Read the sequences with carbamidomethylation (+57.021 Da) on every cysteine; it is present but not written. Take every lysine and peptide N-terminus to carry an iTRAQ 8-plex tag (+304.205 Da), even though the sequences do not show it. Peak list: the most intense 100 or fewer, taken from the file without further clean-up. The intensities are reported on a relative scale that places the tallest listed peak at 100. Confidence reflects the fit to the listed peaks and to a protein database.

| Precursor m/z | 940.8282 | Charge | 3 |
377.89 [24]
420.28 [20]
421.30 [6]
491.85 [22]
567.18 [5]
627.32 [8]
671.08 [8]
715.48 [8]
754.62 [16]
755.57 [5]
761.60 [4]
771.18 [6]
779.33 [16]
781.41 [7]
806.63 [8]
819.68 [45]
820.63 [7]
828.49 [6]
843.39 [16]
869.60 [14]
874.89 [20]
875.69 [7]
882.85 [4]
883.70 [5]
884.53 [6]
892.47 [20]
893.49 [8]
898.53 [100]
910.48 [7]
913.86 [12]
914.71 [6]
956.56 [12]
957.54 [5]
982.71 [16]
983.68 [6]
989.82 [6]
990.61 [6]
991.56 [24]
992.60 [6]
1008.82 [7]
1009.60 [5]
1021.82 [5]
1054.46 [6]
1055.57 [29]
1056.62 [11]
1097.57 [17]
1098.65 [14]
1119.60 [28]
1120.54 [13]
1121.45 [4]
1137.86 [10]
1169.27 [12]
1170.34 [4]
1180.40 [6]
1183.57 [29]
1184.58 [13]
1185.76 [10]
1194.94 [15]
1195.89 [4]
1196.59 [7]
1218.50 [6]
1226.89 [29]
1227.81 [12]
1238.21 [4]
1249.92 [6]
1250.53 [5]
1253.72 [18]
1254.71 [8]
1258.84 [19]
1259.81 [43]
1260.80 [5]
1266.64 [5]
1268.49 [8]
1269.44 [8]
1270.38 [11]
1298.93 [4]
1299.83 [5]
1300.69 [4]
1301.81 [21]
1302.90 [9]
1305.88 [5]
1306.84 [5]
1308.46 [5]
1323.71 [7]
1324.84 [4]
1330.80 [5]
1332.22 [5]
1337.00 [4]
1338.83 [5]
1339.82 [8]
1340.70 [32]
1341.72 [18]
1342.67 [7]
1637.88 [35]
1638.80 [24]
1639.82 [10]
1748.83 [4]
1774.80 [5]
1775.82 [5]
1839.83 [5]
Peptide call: DM[Oxidation]M[Oxidation]ELVQPSISGVDLDKFR
Assignment confidence: 0.99
Calculated mass: 2819.4659 Da; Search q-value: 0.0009; Source protein: Secretagogin (Scgn, Q6R556); Position in protein: 228-246; Residues whose order the peaks leave open: M3-E4, S9-I10, K17-R19
Peak labels: {"377.89": "y3^2", "420.28": "b1", "421.30": "b1 isotope", "491.85": "y5^2", "567.18": "b2", "671.08": "y9^2", "754.62": "y3", "755.57": "y3 isotope", "771.18": "y11^2", "819.68": "y12^2", "843.39": "b4", "869.60": "y4", "883.70": "y13^2", "956.56": "b5", "957.54": "b5 isotope", "982.71": "y5", "983.68": "y5 isotope", "989.82": "y15^2", "1055.57": "b6", "1056.62": "b6 isotope", "1097.57": "y6", "1098.65": "y6 isotope", "1183.57": "b7", "1184.58": "b7 isotope", "1196.59": "y7", "1253.72": "y8", "1254.71": "y8 isotope", "1340.70": "y9", "1341.72": "y9 isotope", "1637.88": "y12", "1638.80": "y12 isotope"}

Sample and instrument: Species sampled: Rattus rattus. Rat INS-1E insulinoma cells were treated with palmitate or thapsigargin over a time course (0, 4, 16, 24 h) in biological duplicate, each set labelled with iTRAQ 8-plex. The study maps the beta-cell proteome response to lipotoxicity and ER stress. Recorded for this sample: material: INS-1E insulinoma cells; strain: INS-1E. Protease used: trypsin. Mass spectrometer: LTQ Orbitrap Velos. Fragmentation method: CID. Expect fragment mass errors of up to 0.5 m/z.